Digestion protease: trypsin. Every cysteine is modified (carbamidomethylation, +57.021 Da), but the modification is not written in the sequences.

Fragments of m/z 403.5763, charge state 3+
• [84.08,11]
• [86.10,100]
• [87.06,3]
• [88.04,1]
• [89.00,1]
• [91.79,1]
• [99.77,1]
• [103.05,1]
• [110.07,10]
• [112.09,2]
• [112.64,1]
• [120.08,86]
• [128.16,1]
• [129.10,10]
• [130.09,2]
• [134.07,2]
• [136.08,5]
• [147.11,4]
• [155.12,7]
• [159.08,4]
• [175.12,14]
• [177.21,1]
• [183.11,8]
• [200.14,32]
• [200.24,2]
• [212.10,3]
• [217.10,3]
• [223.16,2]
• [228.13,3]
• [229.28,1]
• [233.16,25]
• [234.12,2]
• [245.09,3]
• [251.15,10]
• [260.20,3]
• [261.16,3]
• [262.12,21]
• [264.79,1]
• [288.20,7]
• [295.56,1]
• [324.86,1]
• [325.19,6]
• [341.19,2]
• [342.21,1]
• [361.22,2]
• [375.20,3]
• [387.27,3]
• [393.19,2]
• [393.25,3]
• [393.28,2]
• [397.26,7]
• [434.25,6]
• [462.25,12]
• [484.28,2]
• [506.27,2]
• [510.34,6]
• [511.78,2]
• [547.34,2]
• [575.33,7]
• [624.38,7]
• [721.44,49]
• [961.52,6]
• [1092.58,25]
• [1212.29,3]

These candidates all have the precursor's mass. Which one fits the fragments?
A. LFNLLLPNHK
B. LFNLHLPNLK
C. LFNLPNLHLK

The answer is LFNLPNLHLK, option C.

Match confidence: secure
Marked peaks:
| m/z | ion |
|---|---|
| 84.08 | imm K-NH3 |
| 86.10 | imm L/I |
| 87.06 | imm N |
| 110.07 | imm H |
| 120.08 | imm F |
| 129.10 | y1-H2O |
| 130.09 | y1-NH3 |
| 147.11 | y1 |
| 200.14 | NL-CO internal |
| 212.10 | PN internal |
| 223.16 | LH-CO internal |
| 228.13 | NL internal |
| 233.16 | a2 |
| 234.12 | FN-CO internal |
| 251.15 | LH internal |
| 260.20 | y2 |
| 261.16 | b2 |
| 262.12 | FN internal |
| 325.19 | NLP internal |
| 361.22 | y6 2+ |
| 375.20 | b3 |
| 397.26 | y3 |
| 462.25 | PNLH internal |
| 510.34 | y4 |
| 575.33 | PNLHL internal |
| 624.38 | y5 |
| 721.44 | y6 |